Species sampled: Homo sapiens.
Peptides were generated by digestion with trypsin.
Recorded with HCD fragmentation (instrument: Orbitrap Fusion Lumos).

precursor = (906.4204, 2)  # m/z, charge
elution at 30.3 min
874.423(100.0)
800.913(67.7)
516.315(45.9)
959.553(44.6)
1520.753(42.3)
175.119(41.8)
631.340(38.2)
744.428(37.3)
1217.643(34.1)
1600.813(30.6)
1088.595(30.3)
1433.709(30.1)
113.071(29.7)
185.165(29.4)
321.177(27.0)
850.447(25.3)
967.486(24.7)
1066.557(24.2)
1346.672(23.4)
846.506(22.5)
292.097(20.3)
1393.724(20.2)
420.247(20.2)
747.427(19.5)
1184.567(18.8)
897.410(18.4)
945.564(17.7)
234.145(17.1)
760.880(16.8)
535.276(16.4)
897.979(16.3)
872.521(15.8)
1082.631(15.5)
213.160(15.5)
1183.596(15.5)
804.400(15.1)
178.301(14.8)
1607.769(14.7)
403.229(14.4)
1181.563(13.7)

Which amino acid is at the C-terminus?
The residue is arginine (R).

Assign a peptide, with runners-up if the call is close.
(+57.02)-M(+15.99)SSSEEESKIDLLDR
Estimated confidence: very likely, 90%

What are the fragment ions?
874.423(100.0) [precursor-CH4SO 2+]
800.913(67.7) [n/a]
516.315(45.9) [y4]
959.553(44.6) [y8]
1520.753(42.3) [y13]
175.119(41.8) [y1]
631.340(38.2) [y5]
744.428(37.3) [y6]
1217.643(34.1) [y10]
1600.813(30.6) [n/a]
1088.595(30.3) [y9]
1433.709(30.1) [y12]
113.071(29.7) [n/a]
185.165(29.4) [n/a]
321.177(27.0) [n/a]
850.447(25.3) [n/a]
967.486(24.7) [n/a]
1066.557(24.2) [n/a]
1346.672(23.4) [y11]
846.506(22.5) [n/a]
292.097(20.3) [b2]
1393.724(20.2) [n/a]
420.247(20.2) [n/a]
747.427(19.5) [n/a]
1184.567(18.8) [n/a]
897.410(18.4) [precursor-H2O 2+]
945.564(17.7) [n/a]
234.145(17.1) [n/a]
760.880(16.8) [y13 2+]
535.276(16.4) [n/a]
897.979(16.3) [n/a]
872.521(15.8) [y7]
1082.631(15.5) [n/a]
213.160(15.5) [n/a]
1183.596(15.5) [n/a]
804.400(15.1) [y14 2+]
178.301(14.8) [n/a]
1607.769(14.7) [y14]
403.229(14.4) [y3]
1181.563(13.7) [n/a]

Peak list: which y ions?
y1, y3, y4, y5, y6, y7, y8, y9, y10, y11, y12, y13 and y14.